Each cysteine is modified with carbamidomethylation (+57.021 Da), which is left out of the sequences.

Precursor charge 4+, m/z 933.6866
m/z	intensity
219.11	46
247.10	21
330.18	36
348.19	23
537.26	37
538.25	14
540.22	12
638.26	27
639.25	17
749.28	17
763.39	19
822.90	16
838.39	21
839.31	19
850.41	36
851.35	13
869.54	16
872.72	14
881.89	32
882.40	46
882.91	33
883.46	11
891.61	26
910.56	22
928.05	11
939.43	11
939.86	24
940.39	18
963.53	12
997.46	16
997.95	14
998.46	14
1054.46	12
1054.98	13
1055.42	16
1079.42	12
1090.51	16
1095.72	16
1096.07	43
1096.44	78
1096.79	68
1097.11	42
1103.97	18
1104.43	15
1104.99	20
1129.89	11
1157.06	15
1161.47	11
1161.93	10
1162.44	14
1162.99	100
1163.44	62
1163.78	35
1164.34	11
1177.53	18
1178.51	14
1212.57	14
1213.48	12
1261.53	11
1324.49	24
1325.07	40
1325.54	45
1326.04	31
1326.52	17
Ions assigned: 537.26: y4, 749.28: y6, 1177.53: y10, 881.89: y15 2+, 939.43: y16 2+, 1054.46: y18 2+, 1103.97: y19 2+, 1161.47: y20 2+, 1325.07: y24 2+, 1096.07: y30 3+, 247.10: b2, 348.19: b3, 1212.57: b12, 763.39: b15 2+, 928.05: b18 2+, 219.11: a2, 330.18: b3-H2O or b6 2+, 1162.99: b32 3+ or y32 3+, 538.25: y4 M+1, 1178.51: y10 M+1, 1213.48: b12 M+1
Best match: FVTVPDRGPN[+0.9840]GAPTDVDDDGENERPFALPDYQAR [weak]; else FVTVPDRGPNGAPTDVDDDGEN[+0.9840]ERPFALPDYQAR [very weak]
Measured neutral mass: 3730.717 Da

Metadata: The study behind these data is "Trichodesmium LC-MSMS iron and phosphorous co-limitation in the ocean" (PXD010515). Sample source (organism): Trichodesmium erythraeum IMS101. The sample: strain: IMS101. Proteolysis: trypsin. Data were collected on Orbitrap Fusion. Fragments were measured at unit resolution, so match them within 0.5 m/z.